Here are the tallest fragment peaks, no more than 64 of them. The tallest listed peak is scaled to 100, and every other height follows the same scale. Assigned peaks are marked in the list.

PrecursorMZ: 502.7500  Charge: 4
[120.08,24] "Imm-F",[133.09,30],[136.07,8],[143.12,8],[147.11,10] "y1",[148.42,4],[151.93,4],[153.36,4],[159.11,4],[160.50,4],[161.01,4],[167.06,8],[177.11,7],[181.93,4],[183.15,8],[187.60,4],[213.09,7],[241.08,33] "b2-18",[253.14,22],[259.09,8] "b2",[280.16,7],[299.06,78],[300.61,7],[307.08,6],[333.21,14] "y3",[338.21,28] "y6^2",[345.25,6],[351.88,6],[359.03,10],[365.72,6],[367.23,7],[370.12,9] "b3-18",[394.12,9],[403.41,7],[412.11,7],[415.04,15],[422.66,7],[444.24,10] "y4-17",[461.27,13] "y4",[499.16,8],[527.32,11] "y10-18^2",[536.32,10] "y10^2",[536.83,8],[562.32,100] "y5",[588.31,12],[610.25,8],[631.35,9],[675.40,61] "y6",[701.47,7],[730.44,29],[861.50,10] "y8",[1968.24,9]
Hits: {"EEEEFN(+0.98)TGPLSVLTQSVK": "85%"}
PTMs: deamidation on N6 | Elemental formula: C87H138N20O34 | Calculated mass: 2006.9684 Da | Mass error: +1.2 ppm | Explained intensity: 46% | Cleavages seen: 8 of 17 | Protein: Small nuclear ribonucleoprotein Sm D2 (SNRPD2, P62316) | Precursor neutral mass: 2006.971 Da | Order not fixed by the main ion series: E3-G8, P9-L10, S11-V12, S16-V17

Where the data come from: Derived from Homo sapiens. For digestion, trypsin was used. Fragmentation was done with HCD.